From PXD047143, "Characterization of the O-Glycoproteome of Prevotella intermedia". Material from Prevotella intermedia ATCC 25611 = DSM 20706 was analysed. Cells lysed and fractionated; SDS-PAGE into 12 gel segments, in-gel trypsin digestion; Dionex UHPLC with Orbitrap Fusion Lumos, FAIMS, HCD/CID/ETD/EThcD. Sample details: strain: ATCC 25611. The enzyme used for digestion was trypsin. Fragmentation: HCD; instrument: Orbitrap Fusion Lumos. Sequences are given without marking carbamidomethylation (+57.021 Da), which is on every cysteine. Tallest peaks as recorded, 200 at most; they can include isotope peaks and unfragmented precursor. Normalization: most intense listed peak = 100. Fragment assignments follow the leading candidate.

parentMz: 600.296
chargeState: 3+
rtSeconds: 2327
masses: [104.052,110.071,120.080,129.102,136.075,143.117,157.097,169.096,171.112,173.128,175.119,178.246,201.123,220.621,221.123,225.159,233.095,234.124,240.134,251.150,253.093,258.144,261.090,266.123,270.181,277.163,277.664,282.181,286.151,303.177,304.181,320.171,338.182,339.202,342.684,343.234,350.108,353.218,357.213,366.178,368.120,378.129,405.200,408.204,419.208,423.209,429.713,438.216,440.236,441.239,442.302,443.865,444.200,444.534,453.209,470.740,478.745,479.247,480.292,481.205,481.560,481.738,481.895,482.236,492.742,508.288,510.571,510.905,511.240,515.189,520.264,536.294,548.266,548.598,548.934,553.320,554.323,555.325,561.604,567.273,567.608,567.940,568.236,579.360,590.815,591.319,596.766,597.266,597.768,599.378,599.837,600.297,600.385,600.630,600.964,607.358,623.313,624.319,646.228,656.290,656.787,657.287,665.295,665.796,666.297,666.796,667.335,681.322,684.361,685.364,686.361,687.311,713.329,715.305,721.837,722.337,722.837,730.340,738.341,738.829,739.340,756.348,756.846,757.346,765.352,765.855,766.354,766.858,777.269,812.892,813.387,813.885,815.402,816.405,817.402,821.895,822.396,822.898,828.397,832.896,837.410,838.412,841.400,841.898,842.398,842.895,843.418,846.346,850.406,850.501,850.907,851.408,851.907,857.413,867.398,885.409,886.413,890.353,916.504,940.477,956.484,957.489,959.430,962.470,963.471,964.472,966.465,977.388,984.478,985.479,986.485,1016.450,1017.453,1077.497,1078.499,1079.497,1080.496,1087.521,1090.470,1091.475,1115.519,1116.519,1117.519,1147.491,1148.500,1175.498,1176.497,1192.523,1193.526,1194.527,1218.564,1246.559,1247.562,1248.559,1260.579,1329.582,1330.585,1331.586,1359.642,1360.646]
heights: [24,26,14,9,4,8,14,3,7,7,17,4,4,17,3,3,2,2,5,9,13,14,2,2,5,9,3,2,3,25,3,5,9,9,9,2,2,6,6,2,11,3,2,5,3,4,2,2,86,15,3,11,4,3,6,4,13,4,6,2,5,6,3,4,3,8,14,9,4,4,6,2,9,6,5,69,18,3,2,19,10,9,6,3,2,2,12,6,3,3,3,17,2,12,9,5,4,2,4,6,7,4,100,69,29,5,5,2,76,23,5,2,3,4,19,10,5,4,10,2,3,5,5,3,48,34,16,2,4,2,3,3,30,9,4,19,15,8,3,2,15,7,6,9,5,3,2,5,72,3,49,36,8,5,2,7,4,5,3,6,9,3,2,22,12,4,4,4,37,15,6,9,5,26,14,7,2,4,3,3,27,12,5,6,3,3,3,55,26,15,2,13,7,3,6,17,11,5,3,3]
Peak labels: 175.119 -> y1 +R | 303.177 -> y2 +Q | 440.236 -> y3 +H | 220.621 -> y3^2+ | 553.320 -> y4 +L | 277.163 -> y4^2+ | 684.361 -> y5 +M | 342.684 -> y5^2+ | 815.402 -> y6 +M | 408.204 -> y6^2+ | 962.470 -> y7 +F | 481.738 -> y7^2+ | 1077.497 -> y8 +D | 1192.523 -> y9 +D | 596.766 -> y9^2+ | 1329.582 -> y10 +H | 665.295 -> y10^2+ | 721.837 -> y11^2+ +L | 765.352 -> y12^2+ +S | 510.571 -> y12^3+ | 821.895 -> y13^2+ +L | 548.266 -> y13^3+ | 850.406 -> y14^2+ +G | 567.273 -> y14^3+ | 157.097 -> b2 +VG | 270.181 -> b3 +L | 357.213 -> b4 +S | 607.358 -> b6 +LH | 837.410 -> b8 +DD | 419.208 -> b8^2+ | 984.478 -> b9 +F | 492.742 -> b9^2+ | 1115.519 -> b10 +M | 1246.559 -> b11 +M | 1359.642 -> b12 +L | 812.892 -> b14^2+ +HQ | 286.151 -> y2-17 | 423.209 -> y3-17 | 536.294 -> y4-17 | 667.335 -> y5-17 | 1175.498 -> y9-17 | 656.290 -> y10-18^2+ | 656.787 -> y10-17^2+ | 713.329 -> y11-17^2+ | 756.348 -> y12-18^2+ | 756.846 -> y12-17^2+ | 813.387 -> y13-17^2+ | 841.400 -> y14-18^2+ | 841.898 -> y14-17^2+ | 339.202 -> b4-18 | 966.465 -> b9-18 | 129.102 -> a2 | 579.360 -> a6 | 956.484 -> a9 | 1087.521 -> a10 | 1218.564 -> a11 | 600.297 -> p^3+ | 143.117 -> internal GL-28 | 171.112 -> internal GL | 173.128 -> internal LS-28 | 201.123 -> internal LS | 240.134 -> internal GLS-18 | 251.150 -> internal LH | 253.093 -> internal HD | 258.144 -> internal GLS | 266.123 -> internal HQ | 320.171 -> internal SLH-18 | 338.182 -> internal SLH | 366.178 -> internal LHD | 368.120 -> internal HDD | 378.129 -> internal DDF | 453.209 -> internal SLHD | 481.205 -> internal LHDD | 515.189 -> internal HDDF | 104.052 -> imm. M | 110.071 -> imm. H | 120.080 -> imm. F | 221.123 -> y3^2+ isotope | 277.664 -> y4^2+ isotope | 304.181 -> y2 isotope | 441.239 -> y3 isotope | 482.236 -> y7^2+ isotope | 510.905 -> y12^3+ isotope | 511.240 -> y12^3+ 2nd isotope | 548.598 -> y13^3+ isotope | 548.934 -> y13^3+ 2nd isotope | 554.323 -> y4 isotope | 555.325 -> y4 2nd isotope | 567.608 -> y14^3+ isotope | 567.940 -> y14^3+ 2nd isotope | 597.266 -> y9^2+ isotope | 597.768 -> y9^2+ 2nd isotope | 600.630 -> p^3+ isotope | 600.964 -> p^3+ 2nd isotope | 657.287 -> y10-17^2+ isotope | 665.796 -> y10^2+ isotope | 666.297 -> y10^2+ 2nd isotope | 666.796 -> y10^2+ 3rd isotope | 685.364 -> y5 isotope | 686.361 -> y5 2nd isotope | 722.337 -> y11^2+ isotope | 722.837 -> y11^2+ 2nd isotope | 757.346 -> y12-17^2+ isotope | 765.855 -> y12^2+ isotope | 766.354 -> y12^2+ 2nd isotope | 766.858 -> y12^2+ 3rd isotope | 813.885 -> y13-17^2+ isotope | 816.405 -> y6 isotope | 817.402 -> y6 2nd isotope | 822.396 -> y13^2+ isotope | 822.898 -> y13^2+ 2nd isotope | 838.412 -> b8 isotope | 842.398 -> y14-17^2+ isotope | 842.895 -> y14-17^2+ 2nd isotope | 850.907 -> y14^2+ isotope | 851.408 -> y14^2+ 2nd isotope | 851.907 -> y14^2+ 3rd isotope | 957.489 -> a9 isotope | 963.471 -> y7 isotope | 964.472 -> y7 2nd isotope | 985.479 -> b9 isotope | 986.485 -> b9 2nd isotope | 1078.499 -> y8 isotope | 1079.497 -> y8 2nd isotope | 1080.496 -> y8 3rd isotope | 1116.519 -> b10 isotope | 1117.519 -> b10 2nd isotope | 1176.497 -> y9-17 isotope | 1193.526 -> y9 isotope | 1194.527 -> y9 2nd isotope | 1247.562 -> b11 isotope | 1248.559 -> b11 2nd isotope | 1330.585 -> y10 isotope | 1331.586 -> y10 2nd isotope | 1360.646 -> b12 isotope
Proposed peptide: VGLSLHDDFMMLHQR - 99%
Modifications: none; Molecular formula: C78H123N23O22S2; Theoretical neutral mass: 1797.8654 Da; Intensity explained: 88%; Bonds covered: 14 of 14; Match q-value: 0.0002; Order not fixed by the main ion series: none